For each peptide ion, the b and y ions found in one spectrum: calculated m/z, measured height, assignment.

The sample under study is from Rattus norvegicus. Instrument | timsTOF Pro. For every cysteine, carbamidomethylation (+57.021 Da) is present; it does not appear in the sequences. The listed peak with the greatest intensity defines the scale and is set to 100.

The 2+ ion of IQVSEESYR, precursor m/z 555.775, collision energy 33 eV
242.150 72 b2
338.182 66 y2
428.250 86 b4
554.257 100 y4
557.293 66 b5
683.299 82 y5
686.336 28 b6
770.332 46 y6
869.400 53 y7
997.458 42 y8

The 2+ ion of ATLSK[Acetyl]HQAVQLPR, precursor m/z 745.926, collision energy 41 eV
272.172 31 y2
385.256 66 y3
513.314 100 y4
543.314 86 b5
612.383 40 y5
680.373 64 b6
683.420 61 y6
808.431 66 b7
811.478 93 y7
879.468 20 b8
948.537 61 y8
978.537 52 b9
1106.595 62 b10
1118.643 44 y9
1205.675 32 y10
1219.679 63 b11
1318.759 55 y11

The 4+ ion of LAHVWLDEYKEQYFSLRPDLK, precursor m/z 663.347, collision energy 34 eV
260.197 100 y2
322.187 59 b3
375.224 71 y3
421.256 24 b4
488.285 96 y8++
607.335 36 b5
698.367 51 y11++
720.419 35 b6
741.462 21 y6
828.494 51 y7
835.446 36 b7
964.489 32 b8
965.981 40 y15++
975.562 7 y8
1115.563 40 y17++
1127.552 26 b9

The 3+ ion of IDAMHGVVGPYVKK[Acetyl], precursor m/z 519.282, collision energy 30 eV
229.118 44 b2
317.218 55 y2
338.705 41 y5++
362.676 58 b7++
416.287 35 y3
563.324 51 y10++
568.255 37 b5
579.350 38 y4
625.276 62 b6
628.845 5 y11++
664.363 41 y12++
676.403 26 y5
721.877 73 y13++
724.345 38 b7
733.424 100 y6
823.413 8 b8
832.493 38 y7
880.435 31 b9
931.561 28 y8
977.487 24 b10
988.583 45 y9
1125.641 32 y10
1140.551 23 b11

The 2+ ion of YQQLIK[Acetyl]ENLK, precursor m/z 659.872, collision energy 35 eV
260.197 13 y2
292.129 44 b2
374.240 18 y3
420.188 47 b3
503.282 42 y4
533.272 30 b4
646.356 18 b5
673.388 78 y5
786.472 38 y6
816.461 5 b6
899.556 35 y7
945.504 14 b7
1027.615 100 y8
1059.547 11 b8
1155.673 8 y9
1172.631 3 b9

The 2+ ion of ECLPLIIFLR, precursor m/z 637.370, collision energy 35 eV
288.203 14 y2
290.081 34 b2
403.165 24 b3
435.271 41 y3
500.217 21 b4
548.355 40 y4
613.301 15 b5
661.440 33 y5
726.385 2 b6
774.524 20 y6
871.576 100 y7
984.660 15 y8

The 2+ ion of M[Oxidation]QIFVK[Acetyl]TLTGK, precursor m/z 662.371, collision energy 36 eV
204.134 17 y2
276.101 60 b2
305.182 31 y3
389.185 86 b3
418.266 26 y4
519.314 31 y5
536.254 25 b4
635.322 22 b5
689.419 87 y6
788.488 63 y7
805.428 12 b6
906.475 7 b7
935.556 100 y8
1019.559 10 b8
1048.640 49 y9
1120.607 3 b9
1176.699 6 y10

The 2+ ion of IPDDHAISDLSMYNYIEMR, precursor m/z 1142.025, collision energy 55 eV
435.202 94 y3
548.286 45 y4
578.257 54 b5
649.294 100 b6
762.378 77 b7
825.392 74 y6
849.410 86 b8
964.437 54 b9
1077.521 90 b10
1206.528 27 y9
1434.639 11 y11

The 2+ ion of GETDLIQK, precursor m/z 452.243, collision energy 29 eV
275.171 27 y2
388.255 42 y3
403.146 27 b4
501.340 39 y4
516.230 25 b5
616.366 52 y5
717.414 100 y6